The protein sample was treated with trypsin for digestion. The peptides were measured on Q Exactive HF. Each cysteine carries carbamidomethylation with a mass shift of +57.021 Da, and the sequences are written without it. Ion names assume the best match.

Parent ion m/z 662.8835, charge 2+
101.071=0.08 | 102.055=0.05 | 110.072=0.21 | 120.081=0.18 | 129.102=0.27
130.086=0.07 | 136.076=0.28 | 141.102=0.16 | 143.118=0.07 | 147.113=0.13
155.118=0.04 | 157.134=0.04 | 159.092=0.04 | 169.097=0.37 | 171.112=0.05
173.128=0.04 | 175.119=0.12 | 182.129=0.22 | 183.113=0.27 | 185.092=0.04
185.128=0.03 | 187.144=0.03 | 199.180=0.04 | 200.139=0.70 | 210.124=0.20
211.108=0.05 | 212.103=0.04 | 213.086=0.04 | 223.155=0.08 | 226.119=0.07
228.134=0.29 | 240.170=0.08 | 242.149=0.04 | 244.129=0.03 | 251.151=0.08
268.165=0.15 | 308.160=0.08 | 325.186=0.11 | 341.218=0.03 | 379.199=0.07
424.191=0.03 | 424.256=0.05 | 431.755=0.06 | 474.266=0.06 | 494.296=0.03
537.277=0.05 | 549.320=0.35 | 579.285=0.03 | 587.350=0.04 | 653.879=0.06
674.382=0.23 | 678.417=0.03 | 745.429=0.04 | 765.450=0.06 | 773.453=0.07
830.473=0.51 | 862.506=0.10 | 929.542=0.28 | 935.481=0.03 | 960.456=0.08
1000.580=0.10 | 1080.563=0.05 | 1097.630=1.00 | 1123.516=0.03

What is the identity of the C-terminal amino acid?
Arginine (R).

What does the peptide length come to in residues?
Length: 13 residues.

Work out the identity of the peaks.
y11 (1097.630), a2 (200.139), y8 (830.473), internal-PA (169.097), y11(2+) (549.320), b2 (228.134), y9 (929.542), y6 (674.382), b2-H2O (210.124), internal-PA-CO (141.102), internal-VPA (268.165), y1 (175.119), b3 (325.186), y10 (1000.580), a1 (101.071), b3-NH3 (308.160), b4-NH3 (379.199), internal-AV-CO (143.118), y7 (773.453), internal-GVS-H2O (226.119), y4 (474.266), p-H2O(2+) (653.879), b2-NH3 (211.108), internal-PAVGV (424.256), imm(E) (102.055), internal-AV (171.112), y5 (587.350), internal-GVS (244.129)

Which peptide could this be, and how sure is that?
QVPAVGVSLGIER [firm]

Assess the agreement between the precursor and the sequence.
theoretical_mz=662.8828; error=+1.1 ppm.